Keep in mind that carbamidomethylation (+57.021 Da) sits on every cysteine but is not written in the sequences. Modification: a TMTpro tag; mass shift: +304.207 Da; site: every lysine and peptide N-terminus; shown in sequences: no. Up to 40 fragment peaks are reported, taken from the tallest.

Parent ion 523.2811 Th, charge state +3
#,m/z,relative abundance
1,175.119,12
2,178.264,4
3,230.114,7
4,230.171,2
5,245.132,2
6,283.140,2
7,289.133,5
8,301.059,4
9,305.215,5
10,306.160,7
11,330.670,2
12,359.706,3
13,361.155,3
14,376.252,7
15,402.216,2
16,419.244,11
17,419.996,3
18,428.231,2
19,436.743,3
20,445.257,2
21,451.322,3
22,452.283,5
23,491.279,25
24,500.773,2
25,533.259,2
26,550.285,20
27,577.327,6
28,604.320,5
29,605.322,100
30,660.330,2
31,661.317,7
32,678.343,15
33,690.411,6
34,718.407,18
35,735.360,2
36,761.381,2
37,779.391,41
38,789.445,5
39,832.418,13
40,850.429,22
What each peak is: y1 = 175.119, internal-TQ = 230.114, internal-ML = 245.132, y2-17 = 289.133, intact tag = 305.215, y2 = 306.160, internal-TQM = 361.155, b1 = 376.252, y3-17 = 402.216, y3 = 419.244, b2 = 491.279, y4-17 = 533.259, y4 = 550.285, a3 = 577.327, b3 = 605.322, y5-17 = 661.317, y5 = 678.343, a4 = 690.411, b4 = 718.407, y6-18 = 761.381, y6 = 779.391, b5 = 789.445, y7-18 = 832.418, y7 = 850.429
Interpretation: ADNLATQMLMR
Reliability: almost certain
Molecular formula: C59[13C]7H115N17[15N]2O20S2
Monoisotopic mass: 1566.8183 Da
Error: +2.0 ppm
Bond coverage: 10 of 10
Source protein: Sarcalumenin (Srl, Q7TQ48)
Residues: 256-266

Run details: This sample is of Mus musculus origin. Conditions of this sample: material: heart. Proteins were cut into peptides with trypsin. Spectra were recorded on Orbitrap Fusion Lumos using HCD fragmentation.